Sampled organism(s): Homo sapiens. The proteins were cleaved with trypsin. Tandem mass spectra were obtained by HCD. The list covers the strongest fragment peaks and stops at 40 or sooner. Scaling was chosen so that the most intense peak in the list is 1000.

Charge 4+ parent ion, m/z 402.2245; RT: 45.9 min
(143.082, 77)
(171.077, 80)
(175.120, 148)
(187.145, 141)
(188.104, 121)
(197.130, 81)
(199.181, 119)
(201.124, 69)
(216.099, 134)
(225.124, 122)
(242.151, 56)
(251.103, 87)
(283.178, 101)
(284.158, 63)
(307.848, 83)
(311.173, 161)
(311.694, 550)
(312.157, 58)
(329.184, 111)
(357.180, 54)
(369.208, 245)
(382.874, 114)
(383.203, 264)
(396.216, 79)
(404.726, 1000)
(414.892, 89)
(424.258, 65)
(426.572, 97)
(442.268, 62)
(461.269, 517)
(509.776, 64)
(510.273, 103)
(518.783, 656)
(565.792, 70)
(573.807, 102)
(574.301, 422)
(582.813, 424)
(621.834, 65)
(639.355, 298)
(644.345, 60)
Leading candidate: NTLLQDLADKYRR (0.99)
Modified residues: none | Elemental formula: C69H116N22O22 | From protein: E3 ubiquitin-protein ligase RNF135 (RNF135, Q8IUD6) | Species: Homo sapiens | Order not fixed by the main ion series: N1-T2, K10-R12
Peak identities: 175.120 is y1; 311.694 is y4^2; 369.208 is y5^2; 404.726 is y6^2; 461.269 is y7^2; 307.848 is y7^3; 518.783 is y8^2; 582.813 is y9^2; 639.355 is y10^2; 426.572 is y10^3; 216.099 is b2; 329.184 is b3; 442.268 is b4; 396.216 is y6-NH3^2; 509.776 is y8-H2O^2; 510.273 is y8-NH3^2; 573.807 is y9-H2O^2; 574.301 is y9-NH3^2; 311.173 is b3-H2O; 312.157 is b3-NH3; 424.258 is b4-H2O; 188.104 is a2; 242.151 is internal LQ; 357.180 is internal LQD